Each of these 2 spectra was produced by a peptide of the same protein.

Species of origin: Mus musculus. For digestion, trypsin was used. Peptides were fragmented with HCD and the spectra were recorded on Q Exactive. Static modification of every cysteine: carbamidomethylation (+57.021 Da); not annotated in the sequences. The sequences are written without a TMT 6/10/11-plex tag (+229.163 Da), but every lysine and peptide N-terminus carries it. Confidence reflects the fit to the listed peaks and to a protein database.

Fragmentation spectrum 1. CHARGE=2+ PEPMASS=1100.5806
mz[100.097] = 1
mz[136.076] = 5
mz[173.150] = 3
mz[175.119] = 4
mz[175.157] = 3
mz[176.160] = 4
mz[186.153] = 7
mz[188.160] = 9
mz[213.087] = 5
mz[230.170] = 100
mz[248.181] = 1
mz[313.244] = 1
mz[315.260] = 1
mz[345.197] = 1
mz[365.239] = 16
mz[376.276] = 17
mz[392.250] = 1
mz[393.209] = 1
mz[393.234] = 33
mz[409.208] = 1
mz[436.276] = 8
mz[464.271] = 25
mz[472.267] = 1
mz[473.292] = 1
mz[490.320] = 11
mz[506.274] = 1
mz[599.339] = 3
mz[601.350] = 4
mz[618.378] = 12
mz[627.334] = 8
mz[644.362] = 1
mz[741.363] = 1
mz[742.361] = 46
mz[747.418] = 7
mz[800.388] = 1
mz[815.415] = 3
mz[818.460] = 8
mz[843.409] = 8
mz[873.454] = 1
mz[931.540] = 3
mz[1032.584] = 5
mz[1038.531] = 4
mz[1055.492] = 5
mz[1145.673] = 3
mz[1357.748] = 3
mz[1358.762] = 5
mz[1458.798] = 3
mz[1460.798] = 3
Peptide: YAYDTPDLTLAEQNK
Confidence: secure, 99%
Also possible: none found
Labelled peaks: 136.076 is imm Y; 213.087 is internal-PD; 230.170 is whole tag; 365.239 is a1; 376.276 is y1; 393.234 is b1; 436.276 is a2; 464.271 is b2; 473.292 is y2-NH3; 490.320 is y2; 599.339 is a3; 601.350 is y3-NH3; 618.378 is y3; 627.334 is b3; 742.361 is b4; 747.418 is y4; 815.415 is a5; 818.460 is y5; 843.409 is b5; 931.540 is y6; 1032.584 is y7; 1055.492 is b7; 1145.673 is y8; 1357.748 is y10; 1358.762 is y10 iso1; 1458.798 is y11

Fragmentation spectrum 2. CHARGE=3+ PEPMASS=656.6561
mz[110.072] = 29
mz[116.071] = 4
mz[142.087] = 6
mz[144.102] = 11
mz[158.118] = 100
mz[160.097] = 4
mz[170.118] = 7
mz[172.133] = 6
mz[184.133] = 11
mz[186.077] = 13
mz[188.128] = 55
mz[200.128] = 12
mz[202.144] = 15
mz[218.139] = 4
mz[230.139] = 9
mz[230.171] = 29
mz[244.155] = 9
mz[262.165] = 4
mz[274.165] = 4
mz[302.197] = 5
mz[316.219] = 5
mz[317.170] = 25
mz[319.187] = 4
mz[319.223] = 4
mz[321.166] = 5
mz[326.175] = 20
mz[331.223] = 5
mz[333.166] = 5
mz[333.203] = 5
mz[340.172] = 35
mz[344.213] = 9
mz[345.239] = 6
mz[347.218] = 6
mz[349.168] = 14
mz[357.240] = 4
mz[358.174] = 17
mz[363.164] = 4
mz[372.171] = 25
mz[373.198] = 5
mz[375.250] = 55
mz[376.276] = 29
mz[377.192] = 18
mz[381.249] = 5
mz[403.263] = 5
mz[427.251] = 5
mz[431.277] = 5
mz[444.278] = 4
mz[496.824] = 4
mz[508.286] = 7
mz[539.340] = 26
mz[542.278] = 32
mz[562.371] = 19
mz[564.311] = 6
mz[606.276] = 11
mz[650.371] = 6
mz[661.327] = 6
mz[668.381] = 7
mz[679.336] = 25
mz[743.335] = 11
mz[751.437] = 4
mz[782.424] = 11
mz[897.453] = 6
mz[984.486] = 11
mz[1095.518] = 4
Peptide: NM[Oxidation]N[Deamidated]HIQSDNEYK
Confidence: probable, 95%
Also possible: none found
Labelled peaks: 110.072 is imm H; 230.171 is whole tag; 316.219 is a1; 344.213 is b1; 363.164 is b4-H2O^2; 372.171 is b4^2; 376.276 is y1; 427.251 is b2-CH4SO; 539.340 is y2; 542.278 is b3-CH4SO; 606.276 is b3; 650.371 is y3-H2O; 668.381 is y3; 679.336 is b4-CH4SO; 743.335 is b4; 782.424 is y4; 897.453 is y5; 984.486 is b6; 1095.518 is y7-NH3

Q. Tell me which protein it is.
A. Nebulin (Neb, A0A571BF58).